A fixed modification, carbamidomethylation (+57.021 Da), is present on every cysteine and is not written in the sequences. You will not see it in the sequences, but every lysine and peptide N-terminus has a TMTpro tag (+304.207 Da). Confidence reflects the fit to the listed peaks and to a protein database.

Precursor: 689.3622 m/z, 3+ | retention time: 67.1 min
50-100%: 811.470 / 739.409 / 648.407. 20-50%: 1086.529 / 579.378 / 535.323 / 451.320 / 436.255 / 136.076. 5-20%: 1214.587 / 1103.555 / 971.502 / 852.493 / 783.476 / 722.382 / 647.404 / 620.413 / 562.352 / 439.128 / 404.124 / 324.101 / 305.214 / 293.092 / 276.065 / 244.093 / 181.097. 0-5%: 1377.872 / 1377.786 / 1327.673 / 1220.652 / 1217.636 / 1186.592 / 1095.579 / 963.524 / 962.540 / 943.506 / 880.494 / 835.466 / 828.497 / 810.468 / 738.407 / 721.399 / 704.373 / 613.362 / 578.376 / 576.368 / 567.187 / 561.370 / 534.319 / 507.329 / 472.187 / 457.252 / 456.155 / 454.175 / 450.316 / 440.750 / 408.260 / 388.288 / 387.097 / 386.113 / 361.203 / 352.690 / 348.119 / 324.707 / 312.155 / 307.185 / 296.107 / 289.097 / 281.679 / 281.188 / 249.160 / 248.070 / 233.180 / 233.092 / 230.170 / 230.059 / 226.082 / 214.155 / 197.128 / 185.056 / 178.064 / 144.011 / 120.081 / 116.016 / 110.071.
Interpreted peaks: 451.320 [y1 +K], 579.378 [y2 +Q], 739.409 [y3 +C], 852.493 [y4 +I], 1095.579 [y6 +DQ], 436.255 [b1 +M], 535.323 [b2 +V], 648.407 [b3 +I], 811.470 [b4 +Y], 971.502 [b5 +C], 1086.529 [b6 +D], 1214.587 [b7 +Q], 1327.673 [b8 +I], 561.370 [y2-H2O], 562.352 [y2-NH3], 281.679 [y2-NH3^2+], 721.399 [y3-H2O], 722.382 [y3-NH3], 835.466 [y4-NH3], 963.524 [y5-NH3], 408.260 [a1], 507.329 [a2], 620.413 [a3], 783.476 [a4], 943.506 [a5], 1186.592 [a7], 244.093 [internal-DQ], 248.070 [internal-CD-CO], 276.065 [internal-CD], 289.097 [internal-CQ], 296.107 [internal-YC-CO], 324.101 [internal-YC], 404.124 [internal-CDQ], 439.128 [internal-YCD], 567.187 [internal-YCDQ], 136.076 [imm Y], 305.214 [tag ion]
First choice: MVIYCDQICQK (0.99)
Precursor error: -0.4 ppm
Share of listed intensity explained: 83%
Bonds covered: 10 of 10
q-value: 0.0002
Measured neutral mass: 2065.065 Da
Order taken from the database: none

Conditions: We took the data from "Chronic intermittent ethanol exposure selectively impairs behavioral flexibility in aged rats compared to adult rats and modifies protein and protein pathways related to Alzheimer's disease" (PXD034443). Sample: Rattus norvegicus. Conditions of this sample: material: hippocampus; time: aged (70 weeks old at start); tmt mix: ethanol gavage and water gavage rats; fraction: 10. Digestion protease: trypsin. Note that the instrument was Q Exactive HF.